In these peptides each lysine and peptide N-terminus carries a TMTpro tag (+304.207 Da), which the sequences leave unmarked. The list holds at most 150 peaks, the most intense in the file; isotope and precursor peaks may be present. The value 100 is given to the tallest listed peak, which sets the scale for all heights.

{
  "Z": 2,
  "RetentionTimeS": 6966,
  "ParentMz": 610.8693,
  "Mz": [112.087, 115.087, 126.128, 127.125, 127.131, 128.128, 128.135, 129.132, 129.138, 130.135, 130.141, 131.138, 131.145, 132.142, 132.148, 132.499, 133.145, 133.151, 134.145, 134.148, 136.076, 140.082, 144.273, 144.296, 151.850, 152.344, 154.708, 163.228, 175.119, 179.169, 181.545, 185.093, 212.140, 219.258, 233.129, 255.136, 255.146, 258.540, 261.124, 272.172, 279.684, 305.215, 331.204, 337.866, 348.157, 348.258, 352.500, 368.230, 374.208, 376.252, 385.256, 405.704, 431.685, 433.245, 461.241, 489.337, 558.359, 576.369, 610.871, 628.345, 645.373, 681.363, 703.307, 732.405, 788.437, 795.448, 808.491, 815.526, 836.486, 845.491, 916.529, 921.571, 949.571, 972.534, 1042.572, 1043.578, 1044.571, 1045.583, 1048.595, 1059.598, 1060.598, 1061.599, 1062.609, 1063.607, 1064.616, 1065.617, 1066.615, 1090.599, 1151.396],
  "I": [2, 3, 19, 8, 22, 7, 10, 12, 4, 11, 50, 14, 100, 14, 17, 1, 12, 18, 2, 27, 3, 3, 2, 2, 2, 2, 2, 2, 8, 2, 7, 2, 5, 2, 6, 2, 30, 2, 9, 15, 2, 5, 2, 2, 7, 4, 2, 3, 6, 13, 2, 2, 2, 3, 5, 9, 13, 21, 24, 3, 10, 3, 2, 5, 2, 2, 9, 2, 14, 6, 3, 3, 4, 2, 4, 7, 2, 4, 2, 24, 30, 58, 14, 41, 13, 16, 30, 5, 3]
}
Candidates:
#1 AISPYLPR (high)
Mods: only the fixed ones
Error: -0.7 ppm
Backbone bonds with an ion: 6 of 7
Organism: Mus musculus
Peaks accounted for:
- 131.145: tag reporter
- 130.141: tag reporter
- 255.146: y2-NH3
- 134.148: tag reporter
- 610.871: parent(2+)
- 127.131: tag reporter
- 576.369: b3
- 126.128: tag reporter
- 133.151: tag reporter
- 132.148: tag reporter
- 272.172: y2
- 836.486: b5
- 131.138: tag reporter
- 132.142: tag reporter
- 558.359: b3-H2O
- 376.252: b1
- 133.145: tag reporter
- 129.132: tag reporter
- 130.135: tag reporter
- 645.373: y5
- 128.135: tag reporter
- 489.337: b2
- 808.491: a5
- 127.125: tag reporter
- 175.119: y1
- 128.128: tag reporter
- 348.157: internal SPY
- 845.491: y7
- 374.208: internal PYL
- 461.241: internal ISPY
- 305.215: whole tag
- 732.405: y6
- 348.258: a1
- 129.138: tag reporter
- 949.571: b6
- 368.230: y3-NH3
- 628.345: y5-NH3
- 921.571: a6
- 136.076: imm(Y)
- 134.145: tag reporter
- 385.256: y3
- 112.087: imm(R-NH3)

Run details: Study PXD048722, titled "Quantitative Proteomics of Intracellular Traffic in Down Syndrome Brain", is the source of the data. The sample was prepared from Mus musculus. Conditions of this sample: strain: Ts65Dn x B6C3F1 offspring; material: cerebral cortex synaptic fraction; extract: Triton-insoluble synaptic fraction. Digestion enzyme: trypsin. The experiment used Orbitrap Fusion as its mass spectrometer.